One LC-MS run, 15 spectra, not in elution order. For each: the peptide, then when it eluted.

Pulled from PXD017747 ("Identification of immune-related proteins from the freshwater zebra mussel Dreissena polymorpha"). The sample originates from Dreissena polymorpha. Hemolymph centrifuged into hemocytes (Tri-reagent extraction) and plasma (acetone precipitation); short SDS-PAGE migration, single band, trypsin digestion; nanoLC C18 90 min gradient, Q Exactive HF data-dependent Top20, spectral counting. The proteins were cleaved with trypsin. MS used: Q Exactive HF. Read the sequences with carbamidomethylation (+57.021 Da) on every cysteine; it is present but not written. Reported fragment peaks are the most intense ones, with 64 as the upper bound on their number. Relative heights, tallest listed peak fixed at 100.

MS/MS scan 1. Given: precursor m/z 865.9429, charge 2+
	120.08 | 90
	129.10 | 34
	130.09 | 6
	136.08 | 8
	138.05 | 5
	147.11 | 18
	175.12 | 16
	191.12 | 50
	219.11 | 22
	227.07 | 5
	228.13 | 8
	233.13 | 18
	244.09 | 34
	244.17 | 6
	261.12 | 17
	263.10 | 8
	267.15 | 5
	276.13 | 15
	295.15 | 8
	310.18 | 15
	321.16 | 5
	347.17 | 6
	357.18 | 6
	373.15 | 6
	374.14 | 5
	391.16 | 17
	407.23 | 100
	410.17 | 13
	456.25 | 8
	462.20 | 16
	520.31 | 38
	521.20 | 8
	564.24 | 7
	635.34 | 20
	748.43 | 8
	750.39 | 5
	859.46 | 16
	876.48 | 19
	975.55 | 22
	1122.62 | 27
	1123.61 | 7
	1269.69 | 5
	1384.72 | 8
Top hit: AFQDFFVQLDLPYK
Confidence: 99%
Peak annotations:
  407.23 y3
  120.08 immonium F
  191.12 a2
  520.31 y4
  129.10 y1-H2O
  244.09 int(QD)
  1122.62 y9
  219.11 b2
  975.55 y8
  635.34 y5
  876.48 y7
  233.13 int(PY-CO)
  147.11 y1
  261.12 int(PY)
  391.16 int(FQD)
  859.46 y7-NH3
  462.20 b4
  276.13 int(FQ)
  310.18 y2
  410.17 int(DFF)
  136.08 immonium Y
  228.13 int(VQ)
  263.10 int(DF)
  295.15 int(FF)
  1384.72 y11
  748.43 y6
  456.25 int(VQLD)
  347.17 b3
  130.09 y1-NH3
  357.18 int(QLD)
  1269.69 y10
  267.15 int(FF-CO)
Recorded at 87.6 min

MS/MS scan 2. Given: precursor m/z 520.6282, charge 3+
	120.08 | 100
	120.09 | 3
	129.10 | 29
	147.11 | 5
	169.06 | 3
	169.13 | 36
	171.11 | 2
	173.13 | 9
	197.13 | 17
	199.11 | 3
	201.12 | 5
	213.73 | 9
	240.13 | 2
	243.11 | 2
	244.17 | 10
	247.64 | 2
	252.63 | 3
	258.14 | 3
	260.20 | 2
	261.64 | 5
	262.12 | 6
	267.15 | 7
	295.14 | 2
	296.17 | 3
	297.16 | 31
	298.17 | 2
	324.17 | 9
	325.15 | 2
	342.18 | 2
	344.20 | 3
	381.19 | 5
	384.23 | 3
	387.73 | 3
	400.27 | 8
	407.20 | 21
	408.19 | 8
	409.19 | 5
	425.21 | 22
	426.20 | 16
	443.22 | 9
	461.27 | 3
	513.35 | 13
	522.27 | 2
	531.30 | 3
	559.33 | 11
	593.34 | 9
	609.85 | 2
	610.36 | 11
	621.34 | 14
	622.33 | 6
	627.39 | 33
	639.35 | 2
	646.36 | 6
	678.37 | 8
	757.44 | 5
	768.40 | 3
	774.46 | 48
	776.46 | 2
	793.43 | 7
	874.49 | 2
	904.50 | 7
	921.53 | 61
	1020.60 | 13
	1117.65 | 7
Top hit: QGGVTPVFFNIRPK
Confidence: 99%
Peak annotations:
  120.08 immonium F
  921.53 y7
  774.46 y6
  169.13 int(PV-CO)
  627.39 y5
  129.10 y1-H2O
  425.21 b5-H2O
  197.13 int(PV)
  426.20 b5-NH3
  621.34 b7-H2O
  1020.60 y8
  513.35 y4
  610.36 y5-NH3
  559.33 y9++
  244.17 y2
  173.13 int(VT-CO)
  324.17 b4-H2O
  443.22 b5
  400.27 y3
  1117.65 y9
  904.50 y7-NH3
  267.15 int(FF-CO)
  262.12 int(FN)
  757.44 y6-NH3
  201.12 int(VT)
  147.11 y1
  409.19 int(FFN)
  258.14 int(GVT)
  344.20 int(PVF)
  169.06 b2-NH3
  387.73 y6++
  531.30 int(FNIR)
  199.11 int(TP)
  768.40 b8-H2O
  461.27 y7++
  384.23 int(NIR)
  171.11 int(TP-CO)
  240.13 int(GVT-H2O)
  522.27 b6-H2O
  325.15 b4-NH3
  298.17 int(VTP)
  342.18 b4
  639.35 b7
  609.85 y10++
  295.14 int(FF)
  243.11 b3
Recorded at 63.5 min

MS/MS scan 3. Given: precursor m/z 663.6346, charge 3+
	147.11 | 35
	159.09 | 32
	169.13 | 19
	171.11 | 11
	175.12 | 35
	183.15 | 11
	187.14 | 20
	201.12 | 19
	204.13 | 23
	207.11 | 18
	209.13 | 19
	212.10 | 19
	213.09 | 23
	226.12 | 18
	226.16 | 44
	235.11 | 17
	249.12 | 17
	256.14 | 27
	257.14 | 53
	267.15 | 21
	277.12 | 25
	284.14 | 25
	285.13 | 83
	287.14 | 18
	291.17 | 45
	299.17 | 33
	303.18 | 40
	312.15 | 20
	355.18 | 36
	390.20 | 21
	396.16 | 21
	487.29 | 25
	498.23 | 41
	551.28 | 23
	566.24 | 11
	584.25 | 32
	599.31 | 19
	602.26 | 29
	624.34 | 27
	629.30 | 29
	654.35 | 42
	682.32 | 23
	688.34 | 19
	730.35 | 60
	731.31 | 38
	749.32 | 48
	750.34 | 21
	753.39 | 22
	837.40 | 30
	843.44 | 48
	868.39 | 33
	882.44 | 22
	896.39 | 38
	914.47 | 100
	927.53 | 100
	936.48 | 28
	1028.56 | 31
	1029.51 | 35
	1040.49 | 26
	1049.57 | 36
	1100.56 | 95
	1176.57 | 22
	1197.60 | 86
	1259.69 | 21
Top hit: HFETSFFFEEHM[Oxidation]ISGK
Confidence: 99%
Peak annotations:
  285.13 b2
  257.14 a2
  749.32 b6
  291.17 y3
  731.31 b6-H2O
  896.39 b7
  147.11 y1
  868.39 a7
  584.25 b5-H2O
  602.26 b5
  624.34 y6-CH4SO
  487.29 y5-CH4SO
  551.28 y5
  204.13 y2
  882.44 y8-CH4SO
  1176.57 y10-CH4SO
  753.39 y7-CH4SO
  396.16 b3-H2O
  688.34 y6
Recorded at 61.2 min

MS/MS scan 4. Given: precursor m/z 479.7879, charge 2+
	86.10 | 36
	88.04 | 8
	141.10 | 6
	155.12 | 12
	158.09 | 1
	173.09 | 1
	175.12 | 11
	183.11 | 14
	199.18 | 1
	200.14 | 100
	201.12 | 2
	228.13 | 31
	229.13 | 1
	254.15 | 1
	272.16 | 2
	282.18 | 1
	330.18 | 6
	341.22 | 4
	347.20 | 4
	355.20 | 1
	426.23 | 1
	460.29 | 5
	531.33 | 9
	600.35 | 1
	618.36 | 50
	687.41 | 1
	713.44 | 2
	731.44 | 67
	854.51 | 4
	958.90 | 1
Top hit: NIISALTAR
Confidence: 99%
Peak annotations:
  200.14 a2
  731.44 y7
  618.36 y6
  86.10 immonium L/I
  228.13 b2
  183.11 int(IS-H2O)
  175.12 y1
  531.33 y5
  330.18 y3-NH3
  460.29 y4
  341.22 b3
  347.20 y3
  272.16 int(ISA)
  201.12 int(IS)
  713.44 y7-H2O
  229.13 y2-NH3
  254.15 int(ISA-H2O)
  158.09 y1-NH3
  600.35 y6-H2O
  173.09 int(TA)
Recorded at 63.6 min

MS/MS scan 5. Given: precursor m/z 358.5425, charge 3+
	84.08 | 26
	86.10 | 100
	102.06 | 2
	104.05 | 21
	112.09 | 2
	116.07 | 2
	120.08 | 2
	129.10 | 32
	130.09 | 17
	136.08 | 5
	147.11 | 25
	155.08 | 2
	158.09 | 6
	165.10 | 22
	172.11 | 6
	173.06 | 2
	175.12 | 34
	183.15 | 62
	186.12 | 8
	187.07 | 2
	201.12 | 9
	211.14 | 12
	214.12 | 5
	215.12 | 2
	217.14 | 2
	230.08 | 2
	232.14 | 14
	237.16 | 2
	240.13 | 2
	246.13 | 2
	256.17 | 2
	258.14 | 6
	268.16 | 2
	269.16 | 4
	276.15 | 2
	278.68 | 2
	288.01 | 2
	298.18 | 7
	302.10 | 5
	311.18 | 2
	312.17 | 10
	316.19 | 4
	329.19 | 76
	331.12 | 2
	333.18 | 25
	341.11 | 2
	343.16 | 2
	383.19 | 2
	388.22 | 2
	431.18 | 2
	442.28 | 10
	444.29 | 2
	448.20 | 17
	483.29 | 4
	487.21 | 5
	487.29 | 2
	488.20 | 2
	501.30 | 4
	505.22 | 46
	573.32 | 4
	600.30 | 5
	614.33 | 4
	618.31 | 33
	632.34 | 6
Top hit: GKTTLMIPGR
Confidence: 99%
Peak annotations:
  86.10 immonium L/I
  329.19 y3
  183.15 int(IP-CO)
  175.12 y1
  84.08 immonium K-NH3
  165.10 y3++
  104.05 immonium M
  232.14 y2
  211.14 int(IP)
  312.17 y3-NH3
  442.28 y4
  186.12 b2
  298.18 int(TTL-H2O)
  632.34 b6
  158.09 y1-NH3
  501.30 b5
  483.29 b5-H2O
  614.33 b6-H2O
  269.16 b3-H2O
  573.32 y5
  316.19 int(TTL)
  155.08 int(PG)
  268.16 int(IPG)
  215.12 y2-NH3
  388.22 b4
  112.09 immonium R-NH3
  311.18 y3-H2O
Recorded at 36.7 min

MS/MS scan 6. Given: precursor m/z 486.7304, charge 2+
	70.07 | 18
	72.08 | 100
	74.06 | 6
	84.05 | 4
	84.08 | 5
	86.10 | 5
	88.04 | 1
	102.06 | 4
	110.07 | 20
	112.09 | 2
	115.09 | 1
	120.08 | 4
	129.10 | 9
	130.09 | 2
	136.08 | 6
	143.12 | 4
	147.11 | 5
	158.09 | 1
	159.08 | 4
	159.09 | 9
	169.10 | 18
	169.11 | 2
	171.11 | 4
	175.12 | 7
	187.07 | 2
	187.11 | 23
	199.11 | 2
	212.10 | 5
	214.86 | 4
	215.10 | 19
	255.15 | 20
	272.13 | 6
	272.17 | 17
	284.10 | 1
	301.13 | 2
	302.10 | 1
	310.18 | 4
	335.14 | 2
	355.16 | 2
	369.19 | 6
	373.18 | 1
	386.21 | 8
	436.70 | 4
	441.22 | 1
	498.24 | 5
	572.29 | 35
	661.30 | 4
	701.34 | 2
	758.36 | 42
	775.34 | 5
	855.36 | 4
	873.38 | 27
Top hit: VDGEWNPR
Confidence: 99%
Peak annotations:
  72.08 immonium V
  758.36 y6
  572.29 y4
  873.38 y7
  187.11 a2
  255.15 y2-NH3
  215.10 b2
  70.07 immonium P
  272.17 y2
  159.09 immonium W
  386.21 y3
  175.12 y1
  369.19 y3-NH3
  272.13 b3
  212.10 int(NP)
  159.08 int(GE-CO)
  855.36 y7-H2O
  102.06 immonium E
  84.05 immonium E-H2O
  701.34 y5
  112.09 immonium R-NH3
  301.13 int(WN)
  187.07 int(GE)
  302.10 int(DGE)
  158.09 y1-NH3
  88.04 immonium D
Probable co-eluting peptide: TPNYGMYK, charge 2, m/z 487.23; its peaks: y1 147.11, b2 199.11, y2 310.18, y3 441.22, y4 498.24, y5 661.30, y6 775.34
Recorded at 34.1 min

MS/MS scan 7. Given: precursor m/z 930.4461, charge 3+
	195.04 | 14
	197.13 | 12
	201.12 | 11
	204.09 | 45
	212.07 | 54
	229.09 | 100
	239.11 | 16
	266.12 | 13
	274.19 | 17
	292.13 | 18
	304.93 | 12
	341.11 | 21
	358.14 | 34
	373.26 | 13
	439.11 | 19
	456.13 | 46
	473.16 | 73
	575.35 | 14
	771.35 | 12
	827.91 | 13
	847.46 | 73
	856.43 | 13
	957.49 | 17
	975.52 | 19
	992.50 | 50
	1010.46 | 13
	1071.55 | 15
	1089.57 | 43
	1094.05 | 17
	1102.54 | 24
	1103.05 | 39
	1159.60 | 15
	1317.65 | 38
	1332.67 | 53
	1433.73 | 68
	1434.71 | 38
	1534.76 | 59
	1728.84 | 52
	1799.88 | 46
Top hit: NNEDIGYAIAGHTTGWNQGSQTTVVR
Confidence: 99%
Peak annotations:
  229.09 b2
  847.46 y8
  473.16 b4
  1433.73 y13
  1534.76 y14
  212.07 b2-NH3
  1332.67 y12
  1728.84 y16
  992.50 y19++
  456.13 b4-NH3
  1799.88 y17
  1089.57 y10
  1103.05 y21++ isotope
  358.14 b3
  1102.54 y21++
  341.11 b3-NH3
  975.52 y9
  292.13 int(GYA)
  274.19 y2
  1094.05 y21-NH3++
  239.11 int(HT)
  1071.55 y10-H2O
  575.35 y5
  266.12 int(AGH)
  373.26 y3
  827.91 y15-NH3++
  201.12 int(TV)
Recorded at 61.0 min

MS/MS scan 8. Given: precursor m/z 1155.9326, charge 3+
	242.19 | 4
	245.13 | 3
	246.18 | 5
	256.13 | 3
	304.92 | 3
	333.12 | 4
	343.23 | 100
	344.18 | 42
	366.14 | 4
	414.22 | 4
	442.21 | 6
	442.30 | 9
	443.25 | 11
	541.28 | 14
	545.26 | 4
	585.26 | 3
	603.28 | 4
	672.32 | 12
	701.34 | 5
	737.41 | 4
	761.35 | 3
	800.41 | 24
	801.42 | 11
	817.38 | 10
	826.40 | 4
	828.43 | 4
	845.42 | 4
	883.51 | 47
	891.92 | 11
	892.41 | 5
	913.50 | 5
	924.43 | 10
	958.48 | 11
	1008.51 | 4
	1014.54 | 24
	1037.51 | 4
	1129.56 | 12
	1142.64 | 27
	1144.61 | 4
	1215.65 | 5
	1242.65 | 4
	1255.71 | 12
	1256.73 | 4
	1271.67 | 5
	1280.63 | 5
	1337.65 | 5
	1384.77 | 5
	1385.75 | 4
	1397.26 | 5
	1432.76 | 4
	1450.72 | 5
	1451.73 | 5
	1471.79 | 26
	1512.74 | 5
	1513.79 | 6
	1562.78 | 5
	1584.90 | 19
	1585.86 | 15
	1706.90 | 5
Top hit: TLEVCASYLKDGISNMVISEIKMPTGWVPVK
Confidence: 99%
Peak annotations:
  343.23 y3
  883.51 y8
  344.18 b3
  1142.64 y10
  1471.79 y13
  1014.54 y9
  1584.90 y14
  541.28 int(PTGWV)
  1255.71 y11
  443.25 b4
  891.92 b16++
  924.43 b8
  442.30 y4
  442.21 int(PTGW)
  1512.74 b27++
  1271.67 y23++
  1280.63 b11
  1384.77 y12
  246.18 y2
  1451.73 b13 isotope
  1450.72 b13
  1337.65 b12
  1037.51 b9
  826.40 b15++
  333.12 int(SNM)
  603.28 b5
  242.19 int(LK)
  761.35 b7
  256.13 int(PTG)
Recorded at 84.6 min

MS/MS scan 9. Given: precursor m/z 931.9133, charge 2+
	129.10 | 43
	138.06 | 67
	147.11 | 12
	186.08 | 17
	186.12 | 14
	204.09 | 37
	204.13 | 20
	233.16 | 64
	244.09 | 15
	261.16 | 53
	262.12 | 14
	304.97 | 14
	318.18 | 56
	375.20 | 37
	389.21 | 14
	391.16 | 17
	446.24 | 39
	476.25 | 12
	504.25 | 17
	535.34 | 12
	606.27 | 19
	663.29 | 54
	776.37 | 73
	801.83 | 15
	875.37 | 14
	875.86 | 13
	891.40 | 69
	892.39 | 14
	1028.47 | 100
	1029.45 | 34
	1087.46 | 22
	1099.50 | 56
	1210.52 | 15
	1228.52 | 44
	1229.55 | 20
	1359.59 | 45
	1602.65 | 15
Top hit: IFNEMEAHDLGCGAGGGK
Confidence: 99%
Peak annotations:
  1028.47 y11
  776.37 y9
  891.40 y10
  233.16 a2
  318.18 y4
  1099.50 y12
  663.29 y8
  261.16 b2
  1359.59 y14
  1228.52 y13
  129.10 y1-H2O
  446.24 y6
  375.20 b3
  1087.46 b9
  204.13 y2
  606.27 y7
  391.16 int(FNE)
  504.25 b4
  1210.52 y13-H2O
  244.09 int(NE)
  801.83 b15++
  1602.65 b15
  262.12 int(FN)
  875.37 y17++
  186.12 y2-H2O
  389.21 y5
  476.25 a4
  147.11 y1
Recorded at 46.5 min

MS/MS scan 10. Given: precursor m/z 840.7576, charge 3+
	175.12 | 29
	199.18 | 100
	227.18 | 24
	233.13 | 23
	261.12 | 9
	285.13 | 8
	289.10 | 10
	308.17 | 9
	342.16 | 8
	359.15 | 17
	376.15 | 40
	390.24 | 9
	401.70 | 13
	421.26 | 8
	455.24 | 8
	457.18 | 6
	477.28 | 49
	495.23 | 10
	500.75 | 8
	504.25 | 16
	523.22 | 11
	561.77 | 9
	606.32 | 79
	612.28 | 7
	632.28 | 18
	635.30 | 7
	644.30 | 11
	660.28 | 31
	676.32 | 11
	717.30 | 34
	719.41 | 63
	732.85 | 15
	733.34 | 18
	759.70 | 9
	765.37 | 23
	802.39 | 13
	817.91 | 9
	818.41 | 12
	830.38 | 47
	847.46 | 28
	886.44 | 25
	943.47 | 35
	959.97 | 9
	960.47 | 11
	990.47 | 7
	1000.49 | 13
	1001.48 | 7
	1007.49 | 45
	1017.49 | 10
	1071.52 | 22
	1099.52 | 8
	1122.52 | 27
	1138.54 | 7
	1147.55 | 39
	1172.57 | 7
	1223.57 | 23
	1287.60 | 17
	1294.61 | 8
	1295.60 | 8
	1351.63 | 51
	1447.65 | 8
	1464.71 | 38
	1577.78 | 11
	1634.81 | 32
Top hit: LLPYDFHGILGATDCQIESSKR
Confidence: 99%
Peak annotations:
  199.18 a2
  606.32 y5
  719.41 y6
  1351.63 y12
  477.28 y4
  1007.49 y8
  376.15 int(PYD)
  1147.55 y20++
  1464.71 y13
  943.47 b8
  717.30 int(PYDFHG)
  1634.81 y15
  660.28 int(PYDFH)
  175.12 y1
  847.46 y7
  1122.52 y9
  886.44 b7
  227.18 b2
  1223.57 y10
  233.13 int(PY-CO)
  765.37 y20+++
  504.25 y8++
  732.85 y13++
  818.41 y15++ isotope
  960.47 y17++ isotope
  523.22 int(PYDF)
  1577.78 y14
  676.32 y12++
  289.10 int(CQ)
  1017.49 y18++
  390.24 y3
  261.12 int(PY)
  817.91 y15++
  308.17 int(HGI)
  561.77 y9++
  959.97 y17++
  1294.61 y11
  342.16 int(FHG)
  421.26 int(HGIL)
  455.24 int(FHGI)
  285.13 int(FH)
  1138.54 y20-H2O++
  990.47 y8-NH3
  612.28 y10++
  457.18 int(DFHG)
Recorded at 73.4 min

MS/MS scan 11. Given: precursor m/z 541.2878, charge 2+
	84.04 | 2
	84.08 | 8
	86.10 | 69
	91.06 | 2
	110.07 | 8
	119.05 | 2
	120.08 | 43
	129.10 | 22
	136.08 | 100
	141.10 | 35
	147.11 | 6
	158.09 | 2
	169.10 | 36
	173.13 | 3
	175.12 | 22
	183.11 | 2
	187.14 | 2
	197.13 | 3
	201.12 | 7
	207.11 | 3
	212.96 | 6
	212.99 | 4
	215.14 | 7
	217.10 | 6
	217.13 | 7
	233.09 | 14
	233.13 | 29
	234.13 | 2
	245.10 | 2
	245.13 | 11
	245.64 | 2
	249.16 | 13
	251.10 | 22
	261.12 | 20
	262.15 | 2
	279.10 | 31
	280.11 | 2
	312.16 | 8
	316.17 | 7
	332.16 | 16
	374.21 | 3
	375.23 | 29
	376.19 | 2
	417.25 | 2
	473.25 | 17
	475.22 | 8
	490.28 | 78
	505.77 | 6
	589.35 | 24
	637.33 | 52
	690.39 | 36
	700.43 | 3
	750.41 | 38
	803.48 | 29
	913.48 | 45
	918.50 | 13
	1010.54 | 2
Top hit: APYIFDLSR
Confidence: 99%
Peak annotations:
  136.08 immonium Y
  86.10 immonium L/I
  637.33 y5
  913.48 y7
  120.08 immonium F
  750.41 y6
  169.10 b2
  141.10 a2
  233.13 int(PY-CO)
  375.23 y3
  175.12 y1
  261.12 int(PY)
  332.16 b3
  245.13 y2-NH3
  201.12 int(LS)
  505.77 y8++
  374.21 int(PYI)
  173.13 int(LS-CO)
  183.11 int(LS-H2O)
  158.09 y1-NH3
  262.15 y2
  376.19 int(IFD)
Recorded at 71.8 min

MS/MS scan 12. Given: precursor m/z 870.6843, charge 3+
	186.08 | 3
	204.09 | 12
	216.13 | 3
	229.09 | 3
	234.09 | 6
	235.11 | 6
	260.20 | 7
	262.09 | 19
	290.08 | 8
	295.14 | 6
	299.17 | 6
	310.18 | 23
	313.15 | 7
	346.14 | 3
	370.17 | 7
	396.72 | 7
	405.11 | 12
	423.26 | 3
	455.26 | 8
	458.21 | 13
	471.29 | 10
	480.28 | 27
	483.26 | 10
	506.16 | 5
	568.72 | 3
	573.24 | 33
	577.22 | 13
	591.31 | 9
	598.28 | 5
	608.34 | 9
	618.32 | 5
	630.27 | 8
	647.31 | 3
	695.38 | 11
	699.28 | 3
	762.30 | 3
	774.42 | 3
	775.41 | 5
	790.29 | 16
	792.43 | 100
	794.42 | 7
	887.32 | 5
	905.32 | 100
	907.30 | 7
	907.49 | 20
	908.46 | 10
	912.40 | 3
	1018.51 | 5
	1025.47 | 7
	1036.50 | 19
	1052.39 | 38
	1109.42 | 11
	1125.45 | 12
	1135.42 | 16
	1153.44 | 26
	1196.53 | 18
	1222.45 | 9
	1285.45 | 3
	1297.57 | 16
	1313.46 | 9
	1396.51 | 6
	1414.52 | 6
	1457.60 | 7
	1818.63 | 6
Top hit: RWDDGCDFTCTCEDPSQGLYK
Confidence: 99%
Peak annotations:
  905.32 b7
  792.43 y7
  1052.39 b8
  573.24 b4
  480.28 y4
  1153.44 b9
  310.18 y2
  1036.50 y9
  262.09 int(TC)
  1196.53 y10
  1297.57 y11
  1135.42 b9-H2O
  790.29 b6
  577.22 b9++
  458.21 b3
  405.11 int(CED)
  1125.45 a9
  695.38 y6
  483.26 int(PSQGL)
  608.34 y5
  591.31 y5-NH3
  1313.46 b10
  630.27 b5
  290.08 int(CE)
  313.15 int(PSQ)
  396.72 y7++
  370.17 int(PSQG)
  1457.60 y12
  1414.52 b11
  299.17 int(QGL)
  295.14 int(PSQ-H2O)
  234.09 int(TC-CO)
  1396.51 b11-H2O
  1818.63 b14
  506.16 int(TCED)
  775.41 y7-NH3
  423.26 y3
  774.42 y7-H2O
  762.30 a6
Recorded at 60.0 min

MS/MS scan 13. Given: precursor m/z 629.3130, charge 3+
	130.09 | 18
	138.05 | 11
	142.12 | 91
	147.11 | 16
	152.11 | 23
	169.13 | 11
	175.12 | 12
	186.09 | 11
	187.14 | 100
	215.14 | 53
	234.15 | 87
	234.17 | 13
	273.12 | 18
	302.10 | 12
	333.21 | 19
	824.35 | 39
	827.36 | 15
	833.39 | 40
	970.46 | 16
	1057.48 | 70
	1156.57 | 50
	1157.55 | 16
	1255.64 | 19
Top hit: LTGSSGQVVSHNEEQVSK
Confidence: 99%
Peak annotations:
  187.14 a2
  234.15 y2
  1057.48 y9
  215.14 b2
  1156.57 y10
  833.39 y7
  1255.64 y11
  333.21 y3
  130.09 y1-NH3
  273.12 int(SGQ)
  147.11 y1
  970.46 y8
  186.09 int(GQ)
Recorded at 24.2 min

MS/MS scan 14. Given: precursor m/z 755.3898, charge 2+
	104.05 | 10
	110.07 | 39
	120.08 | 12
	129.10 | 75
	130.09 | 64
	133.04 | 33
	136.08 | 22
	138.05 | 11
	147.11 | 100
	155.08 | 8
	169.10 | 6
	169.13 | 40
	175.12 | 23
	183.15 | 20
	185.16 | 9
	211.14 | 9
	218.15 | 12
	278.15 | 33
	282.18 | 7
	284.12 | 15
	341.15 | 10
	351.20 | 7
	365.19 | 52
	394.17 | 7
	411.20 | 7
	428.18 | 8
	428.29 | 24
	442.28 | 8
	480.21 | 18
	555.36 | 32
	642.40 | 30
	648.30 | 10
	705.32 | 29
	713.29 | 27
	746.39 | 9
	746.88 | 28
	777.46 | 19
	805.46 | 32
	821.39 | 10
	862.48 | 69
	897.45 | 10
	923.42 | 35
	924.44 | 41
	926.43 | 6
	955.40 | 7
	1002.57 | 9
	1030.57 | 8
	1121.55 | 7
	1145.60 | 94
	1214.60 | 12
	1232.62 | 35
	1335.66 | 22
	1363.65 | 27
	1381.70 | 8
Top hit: RATLLSYGPADSMK
Confidence: 99%
Peak annotations:
  147.11 y1
  1145.60 b11
  129.10 y1-H2O
  862.48 b8
  130.09 y1-NH3
  365.19 y3
  1232.62 b12
  278.15 y2
  555.36 b5
  805.46 b7
  642.40 b6
  705.32 y7
  746.88 parent-NH3++
  1363.65 b13
  136.08 immonium Y
  1335.66 y13-H2O
  777.46 a7
  480.21 y4
  284.12 int(PAD)
  1214.60 b12-H2O
  341.15 int(GPAD)
  648.30 y6
  104.05 immonium M
  746.39 parent-H2O++
  1002.57 a10
  1030.57 b10
  442.28 b4
  155.08 int(GP)
  169.10 int(PA)
Recorded at 48.3 min

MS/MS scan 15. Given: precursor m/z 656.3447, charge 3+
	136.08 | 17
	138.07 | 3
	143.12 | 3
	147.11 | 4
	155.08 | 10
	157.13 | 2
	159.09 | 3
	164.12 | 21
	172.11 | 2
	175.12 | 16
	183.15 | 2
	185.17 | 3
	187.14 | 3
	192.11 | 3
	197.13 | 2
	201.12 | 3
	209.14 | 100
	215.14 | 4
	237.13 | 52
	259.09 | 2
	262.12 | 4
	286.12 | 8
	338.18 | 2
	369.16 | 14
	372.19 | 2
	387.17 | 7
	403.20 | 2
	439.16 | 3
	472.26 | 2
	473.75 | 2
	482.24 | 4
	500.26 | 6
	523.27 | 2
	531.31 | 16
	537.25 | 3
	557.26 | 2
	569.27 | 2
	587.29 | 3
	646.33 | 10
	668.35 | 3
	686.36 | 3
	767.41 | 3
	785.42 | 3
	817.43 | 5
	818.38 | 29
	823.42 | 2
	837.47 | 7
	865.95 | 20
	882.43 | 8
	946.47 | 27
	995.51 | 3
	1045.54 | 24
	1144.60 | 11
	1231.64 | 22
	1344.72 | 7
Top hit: HVPGMTLSVVKGDDVWAR
Confidence: 99%
Peak annotations:
  209.14 a2
  237.13 b2
  818.38 y7
  946.47 y8
  1045.54 y9
  1231.64 y11
  865.95 y16++
  175.12 y1
  531.31 y4
  1144.60 y10
  155.08 int(PG)
  646.33 y5
  286.12 int(PGM)
  387.17 int(PGMT)
  1344.72 y12
  500.26 int(PGMTL)
  817.43 y15++
  215.14 int(TL)
  187.14 int(TL-CO)
  201.12 int(LS)
  587.29 int(PGMTLS)
  159.09 immonium W
  823.42 b8
  197.13 int(VP)
  523.27 y9++
  403.20 b8-H2O++
Recorded at 59.3 min